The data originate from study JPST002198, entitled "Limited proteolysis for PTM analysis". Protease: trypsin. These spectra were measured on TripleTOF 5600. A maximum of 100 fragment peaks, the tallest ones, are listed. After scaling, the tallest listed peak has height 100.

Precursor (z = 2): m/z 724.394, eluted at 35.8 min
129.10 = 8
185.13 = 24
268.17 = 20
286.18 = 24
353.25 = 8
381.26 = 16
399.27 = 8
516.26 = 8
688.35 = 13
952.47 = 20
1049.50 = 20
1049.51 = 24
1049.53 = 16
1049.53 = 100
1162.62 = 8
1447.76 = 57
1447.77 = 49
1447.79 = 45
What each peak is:
  688.35 y6+
  952.47 y8+
  1049.53 y9+
  1162.62 y10+
  185.13 b2+
  286.18 b3+
  399.27 b4+
  516.26 y9-H2O++
  268.17 b3-H2O+
  381.26 b4-H2O+
  1447.79 prec+
Call: LATLPTYEEAIAR (0.90)
Modified residues: none | Chemical formula: C65H106N16O21 | Theoretical neutral mass: 1446.7718 Da | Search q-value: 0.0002 | Protein: Large ribosomal subunit protein uL10 (rplJ, P0A7J5) | Stretches of unproven order: L1-A2, T6-Y7, E8-R13